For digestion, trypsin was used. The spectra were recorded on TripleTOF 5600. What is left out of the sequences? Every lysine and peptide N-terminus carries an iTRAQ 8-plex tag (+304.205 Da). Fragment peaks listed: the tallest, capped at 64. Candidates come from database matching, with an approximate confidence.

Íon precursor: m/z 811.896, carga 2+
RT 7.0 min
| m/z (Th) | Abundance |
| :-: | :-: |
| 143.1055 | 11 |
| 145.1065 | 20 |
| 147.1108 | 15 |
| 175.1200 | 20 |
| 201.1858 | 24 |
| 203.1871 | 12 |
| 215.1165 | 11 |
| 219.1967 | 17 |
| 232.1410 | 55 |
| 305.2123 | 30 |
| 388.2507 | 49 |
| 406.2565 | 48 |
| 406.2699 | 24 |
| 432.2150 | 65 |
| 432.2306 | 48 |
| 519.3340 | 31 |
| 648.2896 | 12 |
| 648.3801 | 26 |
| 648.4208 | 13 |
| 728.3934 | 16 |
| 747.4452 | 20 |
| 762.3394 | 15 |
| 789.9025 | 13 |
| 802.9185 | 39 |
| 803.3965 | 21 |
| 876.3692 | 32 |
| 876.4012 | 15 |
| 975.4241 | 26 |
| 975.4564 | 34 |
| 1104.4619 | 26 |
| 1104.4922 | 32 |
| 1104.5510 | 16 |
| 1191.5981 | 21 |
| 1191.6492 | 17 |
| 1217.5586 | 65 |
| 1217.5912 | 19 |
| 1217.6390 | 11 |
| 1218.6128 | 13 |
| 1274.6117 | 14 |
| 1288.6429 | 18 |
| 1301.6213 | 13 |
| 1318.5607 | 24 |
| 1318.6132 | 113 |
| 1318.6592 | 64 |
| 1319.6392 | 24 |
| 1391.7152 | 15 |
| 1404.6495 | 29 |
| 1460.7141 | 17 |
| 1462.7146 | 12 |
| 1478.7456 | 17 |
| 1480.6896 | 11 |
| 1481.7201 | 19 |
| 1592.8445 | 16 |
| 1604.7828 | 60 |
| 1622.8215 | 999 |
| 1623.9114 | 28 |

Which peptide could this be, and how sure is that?
TIEVNNTDAEGR (0.99)

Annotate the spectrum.
  1622.8215 precursor+
  432.2150 y4+
  232.1410 y2+
  406.2565 b1+
  802.9185 precursor-H2O++
  975.4564 y9+
  1104.4922 y10+
  876.3692 y8+
  305.2123 intact tag
  648.3801 b3+
  1191.5981 b8+
  803.3965 precursor-NH3++
  175.1200 y1+
  747.4452 b4+
  1217.5912 y11+
  762.3394 y7+
  1391.7152 b10+
  648.2896 y6+
  215.1165 y2-NH3+

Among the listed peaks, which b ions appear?
b1, b3, b4, b8 and b10.

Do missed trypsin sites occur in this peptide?
No.

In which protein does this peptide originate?
Cytosol aminopeptidase domain-containing protein (Ahy_A01g001368, A0A445EN18), residues 421 to 432; the same sequence is also encoded elsewhere (other genes: 4).